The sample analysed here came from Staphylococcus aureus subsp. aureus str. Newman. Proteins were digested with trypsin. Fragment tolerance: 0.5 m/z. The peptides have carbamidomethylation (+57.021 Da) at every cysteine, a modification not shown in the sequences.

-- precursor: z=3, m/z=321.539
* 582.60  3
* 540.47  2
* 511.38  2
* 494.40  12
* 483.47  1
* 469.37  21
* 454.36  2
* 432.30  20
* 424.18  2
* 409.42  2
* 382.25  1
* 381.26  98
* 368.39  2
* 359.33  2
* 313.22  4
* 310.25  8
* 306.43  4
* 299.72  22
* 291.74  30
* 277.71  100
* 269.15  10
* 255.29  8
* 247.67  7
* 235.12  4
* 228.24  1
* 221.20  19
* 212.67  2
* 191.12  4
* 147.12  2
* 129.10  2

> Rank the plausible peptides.
#1 VKQLLAYK, 0.99

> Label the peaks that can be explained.
y3	381.26
b5++	291.74
b4	469.37
y7++	432.30
y4	494.40
y2	310.25
y4++	247.67
y3++	191.12
b4++	235.12
b5	582.60
y6-H2O++	359.33
y1-H2O	129.10
y3 isotope	382.25
b2	228.24

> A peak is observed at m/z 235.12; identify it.
m/z 235.12 is assigned as b4++, that is, the first 4 residues (VKQL), charge 2+.

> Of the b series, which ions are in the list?
b2, b4 and b5.